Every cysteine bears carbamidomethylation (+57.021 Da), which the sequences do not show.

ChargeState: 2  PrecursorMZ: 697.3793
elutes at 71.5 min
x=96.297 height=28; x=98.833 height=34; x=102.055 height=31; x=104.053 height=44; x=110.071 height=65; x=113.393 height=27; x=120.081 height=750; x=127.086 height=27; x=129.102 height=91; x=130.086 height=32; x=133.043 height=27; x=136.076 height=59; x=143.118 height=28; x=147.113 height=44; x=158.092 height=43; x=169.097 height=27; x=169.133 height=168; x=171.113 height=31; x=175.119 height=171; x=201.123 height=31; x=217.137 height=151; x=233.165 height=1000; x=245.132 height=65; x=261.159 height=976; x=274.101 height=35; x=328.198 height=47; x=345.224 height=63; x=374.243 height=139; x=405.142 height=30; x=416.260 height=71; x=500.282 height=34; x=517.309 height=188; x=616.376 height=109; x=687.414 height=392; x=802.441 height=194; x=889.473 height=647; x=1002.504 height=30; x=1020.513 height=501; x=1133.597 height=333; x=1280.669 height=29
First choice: LFLMSDAVTAGLR, high
Modified residues: none | Formula: C62H104N16O18S | Theoretical neutral mass: 1392.7435 Da | Precursor error: +0.4 ppm | Intensity explained: 90% | Backbone bonds with an ion: 11 of 12 | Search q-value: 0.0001 | Precursor neutral mass: 1392.744 Da | Order taken from the database: G11-L12
Identified fragments:
x=96.297 height=28 assignment=?; x=98.833 height=34 assignment=?; x=102.055 height=31 assignment=?; x=104.053 height=44 assignment=immonium M; x=110.071 height=65 assignment=?; x=113.393 height=27 assignment=?; x=120.081 height=750 assignment=immonium F; x=127.086 height=27 assignment=?; x=129.102 height=91 assignment=?; x=130.086 height=32 assignment=?; x=133.043 height=27 assignment=?; x=136.076 height=59 assignment=?; x=143.118 height=28 assignment=internal AV-28; x=147.113 height=44 assignment=?; x=158.092 height=43 assignment=y1-17; x=169.097 height=27 assignment=?; x=169.133 height=168 assignment=?; x=171.113 height=31 assignment=internal AV; x=175.119 height=171 assignment=y1; x=201.123 height=31 assignment=internal VT; x=217.137 height=151 assignment=internal LM-28; x=233.165 height=1000 assignment=a2; x=245.132 height=65 assignment=internal LM; x=261.159 height=976 assignment=b2; x=274.101 height=35 assignment=internal SDA; x=328.198 height=47 assignment=y3-17; x=345.224 height=63 assignment=y3; x=374.243 height=139 assignment=b3; x=405.142 height=30 assignment=internal MSDA; x=416.260 height=71 assignment=y4; x=500.282 height=34 assignment=y5-17; x=517.309 height=188 assignment=y5; x=616.376 height=109 assignment=y6; x=687.414 height=392 assignment=y7; x=802.441 height=194 assignment=y8; x=889.473 height=647 assignment=y9; x=1002.504 height=30 assignment=y10-18; x=1020.513 height=501 assignment=y10; x=1133.597 height=333 assignment=y11; x=1280.669 height=29 assignment=y12

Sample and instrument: Sample origin: Escherichia coli. Cleavage enzyme: trypsin. Mass spectrometer: Q Exactive. Fragmentation method: HCD.